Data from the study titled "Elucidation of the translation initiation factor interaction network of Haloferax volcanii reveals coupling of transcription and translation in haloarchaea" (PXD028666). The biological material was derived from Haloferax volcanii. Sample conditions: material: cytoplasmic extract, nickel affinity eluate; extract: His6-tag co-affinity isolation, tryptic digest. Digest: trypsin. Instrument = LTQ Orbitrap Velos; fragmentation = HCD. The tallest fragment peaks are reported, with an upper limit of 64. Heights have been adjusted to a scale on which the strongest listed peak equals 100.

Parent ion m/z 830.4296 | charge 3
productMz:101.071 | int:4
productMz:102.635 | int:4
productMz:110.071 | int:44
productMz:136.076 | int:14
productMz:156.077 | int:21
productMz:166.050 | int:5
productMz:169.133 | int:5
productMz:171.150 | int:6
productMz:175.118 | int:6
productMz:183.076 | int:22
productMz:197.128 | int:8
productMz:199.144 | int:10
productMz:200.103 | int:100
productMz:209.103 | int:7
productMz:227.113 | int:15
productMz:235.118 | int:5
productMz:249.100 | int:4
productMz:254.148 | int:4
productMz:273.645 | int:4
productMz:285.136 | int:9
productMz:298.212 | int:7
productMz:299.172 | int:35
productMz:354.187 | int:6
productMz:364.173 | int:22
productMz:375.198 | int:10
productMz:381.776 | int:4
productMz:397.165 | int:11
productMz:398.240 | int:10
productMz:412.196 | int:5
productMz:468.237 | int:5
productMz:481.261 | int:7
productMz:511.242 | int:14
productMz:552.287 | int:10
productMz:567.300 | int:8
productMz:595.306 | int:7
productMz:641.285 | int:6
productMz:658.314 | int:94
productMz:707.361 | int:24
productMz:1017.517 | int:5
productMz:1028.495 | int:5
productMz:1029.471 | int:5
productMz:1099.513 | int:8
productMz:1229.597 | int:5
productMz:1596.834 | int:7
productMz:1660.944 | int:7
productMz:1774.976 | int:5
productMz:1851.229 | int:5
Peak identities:
y1 +H 156.077
y2 +A 227.113
y3 +H 364.173
y4 +F 511.242
y6 +PV 707.361
y6^2+ 354.187
y9 +GYT 1028.495
b2 +AQ 200.103
b3 +V 299.172
b4 +V 398.240
y2-H2O 209.103
b2-NH3 183.076
internal PV-CO 169.133
internal VV-CO 171.150
internal PV 197.128
internal VV 199.144
internal HP 235.118
internal FH 285.136
internal VVV 298.212
internal MQH 397.165
imm(Q) 101.071
imm(H) 110.071
imm(Y) 136.076
Sequences that fit: {"AQVVVMQHPSVITAGYTPVFHAH": 0.99}
Modified residues: none | Elemental formula: C114H173N31O30S | Calculated mass: 2488.2685 Da | Precursor mass error: -0.6 ppm | Explained intensity: 63% | Bond coverage: 9 of 22 | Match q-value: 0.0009 | Observed mass: 2488.267 Da | Peptide ends: one end was not made by the enzyme